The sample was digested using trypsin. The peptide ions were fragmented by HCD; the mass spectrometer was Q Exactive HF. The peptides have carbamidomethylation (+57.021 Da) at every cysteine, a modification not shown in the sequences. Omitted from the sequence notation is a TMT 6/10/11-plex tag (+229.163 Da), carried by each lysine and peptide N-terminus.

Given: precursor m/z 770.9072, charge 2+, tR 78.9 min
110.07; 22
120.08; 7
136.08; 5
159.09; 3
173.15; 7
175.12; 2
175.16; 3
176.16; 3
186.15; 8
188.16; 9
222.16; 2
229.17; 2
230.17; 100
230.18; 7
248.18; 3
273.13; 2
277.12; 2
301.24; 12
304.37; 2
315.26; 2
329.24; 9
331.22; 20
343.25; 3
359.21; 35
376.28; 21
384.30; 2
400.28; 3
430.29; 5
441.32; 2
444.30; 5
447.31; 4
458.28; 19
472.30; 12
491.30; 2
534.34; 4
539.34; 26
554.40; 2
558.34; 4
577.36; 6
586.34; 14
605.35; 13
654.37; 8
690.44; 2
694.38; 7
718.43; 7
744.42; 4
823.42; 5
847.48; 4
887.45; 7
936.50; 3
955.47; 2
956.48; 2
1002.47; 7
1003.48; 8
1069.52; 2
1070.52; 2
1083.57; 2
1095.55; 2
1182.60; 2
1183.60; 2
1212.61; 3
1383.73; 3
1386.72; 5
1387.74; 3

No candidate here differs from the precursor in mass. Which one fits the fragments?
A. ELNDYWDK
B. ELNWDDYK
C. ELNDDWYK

The answer is B. Matched b and y ion counts: 8 for A, 11 for B and 9 for C.

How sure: 0.99
Peak labels: 230.17 [cleaved tag] | 359.21 [b1] | 539.34 [y2] | 376.28 [y1] | 331.22 [a1] | 586.34 [b3] | 472.30 [b2] | 654.37 [y3] | 1003.48 [b6 13C] | 887.45 [b5] | 1002.47 [b6] | 136.08 [Y immonium] | 444.30 [a2] | 558.34 [a3] | 159.09 [W immonium] | 956.48 [y5 13C] | 1183.60 [y7 13C] | 955.47 [y5] | 1182.60 [y7] | 1070.52 [y6 13C] | 1069.52 [y6]